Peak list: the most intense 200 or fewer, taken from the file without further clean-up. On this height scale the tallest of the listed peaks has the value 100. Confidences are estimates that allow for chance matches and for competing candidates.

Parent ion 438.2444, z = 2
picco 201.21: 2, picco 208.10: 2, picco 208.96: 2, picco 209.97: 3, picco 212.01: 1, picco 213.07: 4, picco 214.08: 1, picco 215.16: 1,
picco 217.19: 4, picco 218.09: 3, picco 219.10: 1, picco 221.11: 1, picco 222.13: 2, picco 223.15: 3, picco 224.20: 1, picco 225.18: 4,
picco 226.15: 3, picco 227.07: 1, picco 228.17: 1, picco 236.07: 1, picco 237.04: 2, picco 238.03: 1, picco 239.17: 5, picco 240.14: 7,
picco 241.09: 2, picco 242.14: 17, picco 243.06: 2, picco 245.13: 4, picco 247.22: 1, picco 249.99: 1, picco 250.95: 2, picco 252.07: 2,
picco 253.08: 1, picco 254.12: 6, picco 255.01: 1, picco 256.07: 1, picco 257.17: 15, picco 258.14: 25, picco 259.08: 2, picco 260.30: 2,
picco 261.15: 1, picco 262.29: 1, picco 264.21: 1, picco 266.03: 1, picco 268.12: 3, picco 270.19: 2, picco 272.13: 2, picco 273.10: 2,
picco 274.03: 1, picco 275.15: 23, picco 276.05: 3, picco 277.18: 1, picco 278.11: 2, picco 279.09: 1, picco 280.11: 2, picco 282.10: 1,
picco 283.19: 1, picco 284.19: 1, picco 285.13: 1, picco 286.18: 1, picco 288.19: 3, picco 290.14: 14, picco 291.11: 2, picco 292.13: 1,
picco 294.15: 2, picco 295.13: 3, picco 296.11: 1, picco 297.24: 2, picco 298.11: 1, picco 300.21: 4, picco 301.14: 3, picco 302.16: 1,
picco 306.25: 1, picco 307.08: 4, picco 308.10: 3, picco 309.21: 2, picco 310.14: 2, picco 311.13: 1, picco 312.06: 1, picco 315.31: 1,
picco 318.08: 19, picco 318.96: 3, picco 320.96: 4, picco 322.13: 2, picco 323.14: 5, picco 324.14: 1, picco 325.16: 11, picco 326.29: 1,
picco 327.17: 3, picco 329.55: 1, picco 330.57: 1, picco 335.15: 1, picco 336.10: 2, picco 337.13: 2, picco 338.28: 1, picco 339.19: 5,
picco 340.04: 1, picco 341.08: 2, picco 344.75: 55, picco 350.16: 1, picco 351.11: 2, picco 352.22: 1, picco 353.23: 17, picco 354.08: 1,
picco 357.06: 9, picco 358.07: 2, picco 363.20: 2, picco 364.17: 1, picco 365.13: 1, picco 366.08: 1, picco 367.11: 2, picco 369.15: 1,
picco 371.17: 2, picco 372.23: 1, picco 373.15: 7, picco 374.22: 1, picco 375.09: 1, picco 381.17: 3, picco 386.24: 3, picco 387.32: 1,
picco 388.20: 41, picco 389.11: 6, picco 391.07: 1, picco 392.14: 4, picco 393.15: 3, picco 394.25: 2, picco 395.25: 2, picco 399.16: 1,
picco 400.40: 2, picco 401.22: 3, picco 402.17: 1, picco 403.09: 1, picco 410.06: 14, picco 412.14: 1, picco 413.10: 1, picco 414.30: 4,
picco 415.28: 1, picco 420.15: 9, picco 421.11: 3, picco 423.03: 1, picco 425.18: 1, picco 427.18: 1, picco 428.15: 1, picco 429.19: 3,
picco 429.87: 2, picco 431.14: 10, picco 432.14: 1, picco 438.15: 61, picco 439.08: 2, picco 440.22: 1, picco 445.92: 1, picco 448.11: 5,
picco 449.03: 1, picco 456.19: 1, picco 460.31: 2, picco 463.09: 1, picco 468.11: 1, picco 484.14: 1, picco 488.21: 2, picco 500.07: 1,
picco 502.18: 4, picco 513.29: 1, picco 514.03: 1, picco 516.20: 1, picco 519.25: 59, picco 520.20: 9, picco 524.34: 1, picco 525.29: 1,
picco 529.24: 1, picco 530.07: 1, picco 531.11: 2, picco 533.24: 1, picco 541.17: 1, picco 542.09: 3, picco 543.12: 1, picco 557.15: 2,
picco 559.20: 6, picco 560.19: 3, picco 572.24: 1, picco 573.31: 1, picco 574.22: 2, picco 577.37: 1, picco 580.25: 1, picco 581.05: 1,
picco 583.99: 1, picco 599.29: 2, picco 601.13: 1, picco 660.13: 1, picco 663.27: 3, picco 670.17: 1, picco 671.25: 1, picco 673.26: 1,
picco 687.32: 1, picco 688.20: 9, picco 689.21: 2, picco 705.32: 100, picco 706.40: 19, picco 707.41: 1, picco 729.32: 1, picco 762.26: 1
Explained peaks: y2 275.15, y3 388.20, y4 519.25, y5 705.32, y5++ 353.23, b3 357.06, b4 488.21, y2-H2O 257.17, y2-NH3 258.14, y3-NH3 371.17, y4-NH3 502.18, b3-H2O 339.19, b3 13C 358.07, y3 13C 389.11, y4 13C 520.20, y5 13C 706.40
Shortlist:
1. GLWMLQK [very strong]
Mods: none
Molecular formula: C41H66N10O9S
Monoisotopic mass: 874.4735 Da
Mass error: +0.9 ppm
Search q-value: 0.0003
Species: Bacillus subtilis

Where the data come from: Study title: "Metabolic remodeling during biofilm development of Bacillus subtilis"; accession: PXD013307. Taxon: Bacillus subtilis subsp. subtilis NCIB 3610 = ATCC 6051 = DSM 10. Cell pellets lysed in 6 M guanidine HCl with heating, methanol precipitation, reduction/alkylation (TCEP/CAA) in urea, overnight trypsin digestion, Strata-X desalting; peptides analysed by nanoLC-MS/MS on Orbitrap instruments. Sample details: strain: NCIB 3610; material: pellicle biofilm cells; time: 28 h. Digested with trypsin. Fragmentation | HCD. The fragment scans are low resolution (about ±0.5 m/z).